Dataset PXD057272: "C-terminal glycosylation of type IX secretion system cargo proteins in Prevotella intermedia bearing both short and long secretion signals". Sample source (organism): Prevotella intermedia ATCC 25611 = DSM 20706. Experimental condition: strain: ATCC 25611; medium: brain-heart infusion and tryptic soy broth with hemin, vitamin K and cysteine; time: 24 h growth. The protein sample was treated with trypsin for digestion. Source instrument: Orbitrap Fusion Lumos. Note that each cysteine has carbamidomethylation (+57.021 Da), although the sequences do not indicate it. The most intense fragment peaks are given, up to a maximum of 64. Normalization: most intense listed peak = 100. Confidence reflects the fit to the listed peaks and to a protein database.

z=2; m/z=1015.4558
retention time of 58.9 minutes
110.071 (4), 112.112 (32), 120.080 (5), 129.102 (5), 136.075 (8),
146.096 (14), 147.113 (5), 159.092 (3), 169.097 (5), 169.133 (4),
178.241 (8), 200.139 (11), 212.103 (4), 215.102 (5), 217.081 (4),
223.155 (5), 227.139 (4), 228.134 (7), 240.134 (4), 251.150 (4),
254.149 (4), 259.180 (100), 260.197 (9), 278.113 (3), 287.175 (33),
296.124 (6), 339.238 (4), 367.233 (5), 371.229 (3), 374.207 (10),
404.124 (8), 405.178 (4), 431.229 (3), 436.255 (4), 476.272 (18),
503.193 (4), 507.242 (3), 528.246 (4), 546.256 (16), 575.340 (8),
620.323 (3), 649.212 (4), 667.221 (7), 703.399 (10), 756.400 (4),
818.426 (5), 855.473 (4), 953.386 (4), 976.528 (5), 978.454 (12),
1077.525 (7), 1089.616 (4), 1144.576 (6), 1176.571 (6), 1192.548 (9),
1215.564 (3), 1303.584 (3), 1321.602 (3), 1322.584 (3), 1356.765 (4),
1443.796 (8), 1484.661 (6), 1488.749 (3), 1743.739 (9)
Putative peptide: (+26)-FLSGDYEDVCDQVSELK - 85%
Modified residues: an acetaldehyde adduct on the N-terminus
Theoretical neutral mass: 2028.8986 Da
Share of listed intensity explained: 67%
Bond coverage: 14 of 16
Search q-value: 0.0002
Source protein: Deoxyribose-phosphate aldolase (deoC, A0A246EVP8)
Taxon: Prevotella intermedia
Precursor neutral mass: 2028.897 Da
Residues whose order the peaks leave open: F1-L2, S14-E15
Fragment matches:
110.071 (4) = ?, 112.112 (32) = ?, 120.080 (5) = F immonium, 129.102 (5) = y1-H2O, 136.075 (8) = Y immonium,
146.096 (14) = a1, 147.113 (5) = y1, 159.092 (3) = ?, 169.097 (5) = ?, 169.133 (4) = ?,
178.241 (8) = ?, 200.139 (11) = internal QV-CO, 212.103 (4) = ?, 215.102 (5) = internal DV, 217.081 (4) = internal SE,
223.155 (5) = ?, 227.139 (4) = ?, 228.134 (7) = internal QV, 240.134 (4) = ?, 251.150 (4) = ?,
254.149 (4) = ?, 259.180 (100) = a2, 260.197 (9) = y2, 278.113 (3) = ?, 287.175 (33) = b2,
296.124 (6) = ?, 339.238 (4) = ?, 367.233 (5) = ?, 371.229 (3) = y3-H2O, 374.207 (10) = b3,
404.124 (8) = internal CDQ, 405.178 (4) = ?, 431.229 (3) = b4, 436.255 (4) = ?, 476.272 (18) = y4,
503.193 (4) = internal VCDQ, 507.242 (3) = ?, 528.246 (4) = b5-H2O, 546.256 (16) = b5, 575.340 (8) = y5,
620.323 (3) = ?, 649.212 (4) = ?, 667.221 (7) = ?, 703.399 (10) = y6, 756.400 (4) = ?,
818.426 (5) = y7, 855.473 (4) = ?, 953.386 (4) = b8, 976.528 (5) = ?, 978.454 (12) = y8,
1077.525 (7) = y9, 1089.616 (4) = ?, 1144.576 (6) = ?, 1176.571 (6) = ?, 1192.548 (9) = y10,
1215.564 (3) = ?, 1303.584 (3) = y11-H2O, 1321.602 (3) = y11, 1322.584 (3) = ?, 1356.765 (4) = ?,
1443.796 (8) = ?, 1484.661 (6) = y12, 1488.749 (3) = ?, 1743.739 (9) = y15